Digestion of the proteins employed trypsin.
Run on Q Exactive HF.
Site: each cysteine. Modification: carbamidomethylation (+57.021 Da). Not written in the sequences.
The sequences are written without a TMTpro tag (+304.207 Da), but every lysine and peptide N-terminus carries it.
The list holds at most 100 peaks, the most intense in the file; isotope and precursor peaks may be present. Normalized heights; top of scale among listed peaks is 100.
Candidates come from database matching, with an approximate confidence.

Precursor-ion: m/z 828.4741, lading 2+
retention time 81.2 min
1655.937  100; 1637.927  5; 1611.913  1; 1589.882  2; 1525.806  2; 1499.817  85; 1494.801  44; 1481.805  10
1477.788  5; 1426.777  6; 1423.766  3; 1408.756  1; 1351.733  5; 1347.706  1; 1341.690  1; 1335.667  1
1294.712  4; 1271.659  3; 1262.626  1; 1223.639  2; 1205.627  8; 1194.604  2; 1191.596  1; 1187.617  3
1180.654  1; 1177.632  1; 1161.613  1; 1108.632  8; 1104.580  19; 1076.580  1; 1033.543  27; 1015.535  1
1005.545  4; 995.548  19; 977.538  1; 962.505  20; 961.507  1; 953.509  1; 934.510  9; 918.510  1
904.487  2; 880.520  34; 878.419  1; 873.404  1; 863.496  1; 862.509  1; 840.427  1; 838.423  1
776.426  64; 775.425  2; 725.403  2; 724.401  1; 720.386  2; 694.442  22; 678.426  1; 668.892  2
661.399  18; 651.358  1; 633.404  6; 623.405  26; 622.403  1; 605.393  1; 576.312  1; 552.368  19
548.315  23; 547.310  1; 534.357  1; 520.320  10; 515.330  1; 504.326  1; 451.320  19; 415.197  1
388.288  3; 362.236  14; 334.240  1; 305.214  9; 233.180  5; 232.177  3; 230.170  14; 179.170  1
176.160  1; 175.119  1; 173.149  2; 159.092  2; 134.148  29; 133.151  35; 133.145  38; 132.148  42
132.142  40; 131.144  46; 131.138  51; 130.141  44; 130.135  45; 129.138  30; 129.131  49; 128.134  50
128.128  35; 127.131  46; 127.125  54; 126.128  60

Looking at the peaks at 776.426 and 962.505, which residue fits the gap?
The observed gap, 186.079, agrees with the residue mass of tryptophan (W), 186.079.

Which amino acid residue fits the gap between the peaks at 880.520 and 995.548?
Delta = 115.028; match: aspartate (D) (residue mass 115.027).

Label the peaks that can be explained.
451.320 y1, 552.368 y2, 623.405 y3, 694.442 y4, 880.520 y5, 995.548 y6, 1108.632 y7, 1294.712 y8, 362.236 b1, 548.315 b2, 661.399 b3, 776.426 b4, 962.505 b5, 1033.543 b6, 1104.580 b7, 1205.627 b8, 534.357 y2-H2O, 605.393 y3-H2O, 862.509 y5-H2O, 863.496 y5-NH3, 977.538 y6-H2O, 1015.535 b6-H2O, 1187.617 b8-H2O, 334.240 a1, 520.320 a2, 633.404 a3, 934.510 a5, 1005.545 a6, 1076.580 a7, 1177.632 a8, 1655.937 precursor, 415.197 WID internal, 159.092 imm W, 305.214 tag ion, 126.128 reporter ion, 127.125 reporter ion, 127.131 reporter ion, 128.128 reporter ion, 128.134 reporter ion, 129.131 reporter ion, 129.138 reporter ion, 130.135 reporter ion, 130.141 reporter ion, 131.138 reporter ion, 131.144 reporter ion, 132.142 reporter ion, 132.148 reporter ion, 133.145 reporter ion, 133.151 reporter ion, 134.148 reporter ion

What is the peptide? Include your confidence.
GWIDWAATK [99%]

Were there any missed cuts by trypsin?
No missed sites.

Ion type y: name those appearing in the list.
y1, y2, y3, y4, y5, y6, y7 and y8.

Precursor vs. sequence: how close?
We calculate m/z 828.4737, so the error is +0.5 ppm.